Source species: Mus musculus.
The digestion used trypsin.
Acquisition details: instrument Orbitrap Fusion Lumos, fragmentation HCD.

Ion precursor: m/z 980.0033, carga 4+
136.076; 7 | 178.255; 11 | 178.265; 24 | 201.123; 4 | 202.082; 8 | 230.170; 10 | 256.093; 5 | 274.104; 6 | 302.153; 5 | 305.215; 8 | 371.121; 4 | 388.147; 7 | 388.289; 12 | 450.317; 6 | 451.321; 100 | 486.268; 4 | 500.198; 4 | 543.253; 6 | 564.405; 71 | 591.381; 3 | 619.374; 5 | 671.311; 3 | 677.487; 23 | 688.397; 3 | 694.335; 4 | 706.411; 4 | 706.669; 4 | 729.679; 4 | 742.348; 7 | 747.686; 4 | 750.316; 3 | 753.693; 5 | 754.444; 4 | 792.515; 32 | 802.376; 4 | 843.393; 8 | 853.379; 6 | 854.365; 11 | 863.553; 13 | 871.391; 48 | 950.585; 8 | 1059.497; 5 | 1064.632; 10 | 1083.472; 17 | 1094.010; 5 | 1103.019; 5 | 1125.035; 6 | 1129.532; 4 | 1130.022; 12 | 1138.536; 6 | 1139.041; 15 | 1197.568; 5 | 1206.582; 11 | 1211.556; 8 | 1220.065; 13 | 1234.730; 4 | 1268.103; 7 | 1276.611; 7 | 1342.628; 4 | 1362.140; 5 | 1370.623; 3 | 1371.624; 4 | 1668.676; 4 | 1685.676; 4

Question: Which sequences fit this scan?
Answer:
* QREEQAEPDGTEEADK[TMTpro]SAYLMGLNSADLLK[TMTpro] 0.99

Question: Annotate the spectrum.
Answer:
mz,ion
136.08,Imm-Y
202.08,internal NS
256.09,internal DGT-H2O
274.10,internal DGT
302.15,internal LMG
305.22,whole tag
388.15,internal NSAD
451.32,y1
500.20,internal PDGTE
543.25,b4
564.41,y2
591.38,internal K[TMTpro]SA
619.37,internal ADK[TMTpro]
671.31,b5
677.49,y3
706.41,internal ADK[TMTpro]S
706.67,b16^3
742.35,b6
750.32,b13^2
754.44,internal K[TMTpro]SAY
792.52,y4
843.39,a7
853.38,b7-H2O
854.37,b7-NH3
863.55,y5
871.39,b7
950.59,y6
1059.50,b16^2
1064.63,y7
1083.47,b9
1094.01,b17-H2O^2
1103.02,b17^2
1129.53,b18-H2O^2
1130.02,b18-NH3^2
1138.54,b18^2
1139.04,b18^2 13C
1211.56,b19-NH3^2
1220.07,b19^2
1234.73,y9
1268.10,b20-NH3^2
1276.61,b20^2
1668.68,b15-NH3
1685.68,b15

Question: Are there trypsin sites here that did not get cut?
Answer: Yes, 2; the enzyme did not cut after R2 and K16.

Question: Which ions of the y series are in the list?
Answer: y1, y2, y3, y4, y5, y6, y7 and y9.